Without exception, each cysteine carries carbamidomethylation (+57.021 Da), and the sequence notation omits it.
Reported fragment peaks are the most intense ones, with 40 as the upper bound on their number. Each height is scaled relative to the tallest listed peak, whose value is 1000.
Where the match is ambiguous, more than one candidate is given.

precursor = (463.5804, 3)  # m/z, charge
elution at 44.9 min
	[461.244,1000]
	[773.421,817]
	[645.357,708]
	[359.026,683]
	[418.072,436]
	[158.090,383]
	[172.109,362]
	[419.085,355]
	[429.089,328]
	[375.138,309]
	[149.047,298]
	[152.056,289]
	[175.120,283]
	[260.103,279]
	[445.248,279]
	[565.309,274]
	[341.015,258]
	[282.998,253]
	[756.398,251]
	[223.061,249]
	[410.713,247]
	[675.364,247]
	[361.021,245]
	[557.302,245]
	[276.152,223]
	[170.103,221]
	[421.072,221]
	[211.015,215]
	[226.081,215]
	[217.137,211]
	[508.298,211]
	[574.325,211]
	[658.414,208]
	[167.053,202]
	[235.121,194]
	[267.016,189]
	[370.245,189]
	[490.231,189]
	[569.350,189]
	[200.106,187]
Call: MQDLKQALNATR
Estimated confidence: high
Other contenders: none
PTMs: none; Theoretical neutral mass: 1387.7242 Da; Precursor error: -3.5 ppm; Intensity explained: 39%; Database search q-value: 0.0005; Protein: Uncharacterized protein (CHLRE_06g259100v5, A0A2K3DMK6); Organism: Chlamydomonas reinhardtii; Precursor neutral mass: 1387.719 Da
Fragment annotation: [(175.12, "y(1)"), (461.24, "y(4)"), (574.33, "y(5)"), (645.36, "y(6)"), (773.42, "y(7)"), (565.31, "y(10)(2+)"), (260.10, "b(2)"), (375.14, "b(3)"), (158.09, "y(1)-NH3"), (557.30, "y(5)-NH3"), (756.40, "y(7)-NH3")]

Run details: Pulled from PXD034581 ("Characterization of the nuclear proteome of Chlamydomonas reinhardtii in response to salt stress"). The sample originates from Chlamydomonas reinhardtii. Protease for the digest: trypsin. Instrument used: maXis.